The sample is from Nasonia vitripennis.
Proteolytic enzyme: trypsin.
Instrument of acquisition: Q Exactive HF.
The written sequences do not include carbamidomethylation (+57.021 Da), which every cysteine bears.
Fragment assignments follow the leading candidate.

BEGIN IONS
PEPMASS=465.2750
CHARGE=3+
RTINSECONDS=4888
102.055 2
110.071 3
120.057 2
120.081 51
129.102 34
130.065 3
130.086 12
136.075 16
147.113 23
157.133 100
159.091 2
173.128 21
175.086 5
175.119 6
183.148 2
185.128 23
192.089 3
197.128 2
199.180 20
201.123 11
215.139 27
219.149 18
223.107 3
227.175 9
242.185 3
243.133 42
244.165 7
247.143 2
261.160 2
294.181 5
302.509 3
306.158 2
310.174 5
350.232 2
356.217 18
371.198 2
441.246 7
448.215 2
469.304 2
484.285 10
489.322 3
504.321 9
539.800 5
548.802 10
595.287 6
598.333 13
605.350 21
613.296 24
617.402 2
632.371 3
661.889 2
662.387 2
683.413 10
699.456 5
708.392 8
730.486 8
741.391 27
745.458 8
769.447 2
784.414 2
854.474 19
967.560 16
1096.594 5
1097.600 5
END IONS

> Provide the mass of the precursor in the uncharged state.
M = (m/z − 1.00728) × 3 = 1392.803 Da.

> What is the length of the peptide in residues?
12 residues.

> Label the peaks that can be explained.
147.113 is y1+, 294.181 is y2+, 441.246 is y3+, 613.296 is y5+, 741.391 is y6+, 371.198 is y6++, 854.474 is y7+, 967.560 is y8+, 484.285 is y8++, 1096.594 is y9+, 548.802 is y9++, 605.350 is y10++, 661.889 is y11++, 185.128 is b2+, 129.102 is y1-H2O+, 130.086 is y1-NH3+, 595.287 is y5-H2O+, 539.800 is y9-H2O++, 157.133 is a2+, 199.180 is LL-CO internal, 215.139 is LE-CO internal, 227.175 is LL internal, 242.185 is IK internal, 243.133 is LE internal, 356.217 is LLE internal, 448.215 is KGDF internal, 469.304 is LLEI internal, 102.055 is immonium E, 120.081 is immonium F, 662.387 is y11++ M+1, 1097.600 is y9+ M+1

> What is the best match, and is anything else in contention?
  ALLEIIKGDFFK - 0.99

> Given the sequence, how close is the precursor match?
Taking 465.2745 as the calculated m/z, the error equals +1.1 ppm.